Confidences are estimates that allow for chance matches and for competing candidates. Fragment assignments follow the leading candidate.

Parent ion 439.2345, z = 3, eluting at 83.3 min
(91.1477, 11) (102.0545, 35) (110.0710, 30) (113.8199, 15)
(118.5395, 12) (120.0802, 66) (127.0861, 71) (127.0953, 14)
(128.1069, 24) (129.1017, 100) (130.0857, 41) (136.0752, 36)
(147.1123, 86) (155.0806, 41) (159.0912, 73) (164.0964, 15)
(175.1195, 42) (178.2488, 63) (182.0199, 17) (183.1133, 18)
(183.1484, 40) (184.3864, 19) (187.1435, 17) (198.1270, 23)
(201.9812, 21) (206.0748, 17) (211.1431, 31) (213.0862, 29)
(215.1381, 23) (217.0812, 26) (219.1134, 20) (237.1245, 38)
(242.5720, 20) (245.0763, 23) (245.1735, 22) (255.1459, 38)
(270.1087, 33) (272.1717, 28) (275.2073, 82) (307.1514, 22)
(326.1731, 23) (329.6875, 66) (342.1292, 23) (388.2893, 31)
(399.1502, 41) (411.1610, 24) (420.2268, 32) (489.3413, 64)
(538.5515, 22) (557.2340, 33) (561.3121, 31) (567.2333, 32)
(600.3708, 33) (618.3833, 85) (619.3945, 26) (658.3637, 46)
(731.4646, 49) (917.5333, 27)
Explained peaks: 147.1123 y1 +K | 275.2073 y2 +K | 388.2893 y3 +I | 489.3413 y4 +T | 245.1735 y4++ | 618.3833 y5 +E | 731.4646 y6 +L | 917.5333 y7 +W | 420.2268 y10+++ +PDE | 155.0806 b2 +GP | 270.1087 b3 +D | 399.1502 b4 +E | 129.1017 y1-H2O | 130.0857 y1-NH3 | 600.3708 y5-H2O | 127.0861 a2 | 342.1292 int PDE | 102.0545 Imm-E | 159.0912 Imm-W
Interpretation: GPDEWLETIKK, confident, 99%
Modifications: none
Elemental formula: C60H94N14O19
Calculated mass: 1314.6820 Da
Share of listed intensity explained: 47%
Cleavages seen: 10 of 10

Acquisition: Recorded for this sample: organism: Saccharomyces cerevisiae. Proteolysis was carried out with trypsin. Dissociation method: HCD.